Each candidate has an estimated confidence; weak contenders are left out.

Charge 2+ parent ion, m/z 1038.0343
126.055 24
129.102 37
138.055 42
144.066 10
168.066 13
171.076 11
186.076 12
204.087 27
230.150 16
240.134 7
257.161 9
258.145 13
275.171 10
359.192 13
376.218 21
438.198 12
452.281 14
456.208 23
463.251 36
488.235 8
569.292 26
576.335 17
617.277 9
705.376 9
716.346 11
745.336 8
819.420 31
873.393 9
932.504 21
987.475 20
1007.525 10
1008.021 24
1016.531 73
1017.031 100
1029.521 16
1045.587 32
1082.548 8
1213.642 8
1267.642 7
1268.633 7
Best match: TKEEEQQR[+0.9840]LINELSTQK (prob. 0.90)
Molecular formula: C86H147N25O34
Calculated mass: 2074.0542 Da
Precursor error: -0.1 ppm
Bonds covered: 14 of 16
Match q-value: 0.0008
Stretches of unproven order: T1-K2, Q16-K17
Peak assignments: 275.171 -> y2, 376.218 -> y3, 463.251 -> y4, 576.335 -> y5, 705.376 -> y6, 819.420 -> y7, 932.504 -> y8, 1045.587 -> y9, 230.150 -> b2, 359.192 -> b3, 488.235 -> b4, 617.277 -> b5, 745.336 -> b6, 873.393 -> b7, 129.102 -> y1-H2O, 257.161 -> y2-H2O, 258.145 -> y2-NH3, 1029.521 -> p-NH3 2+

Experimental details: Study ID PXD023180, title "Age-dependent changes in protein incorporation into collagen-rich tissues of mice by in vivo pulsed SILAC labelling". The sample was prepared from Mus musculus. Conditions of this sample: treatment: pulsed SILAC heavy lysine diet. Digestion: trypsin. Method used for fragmentation: HCD.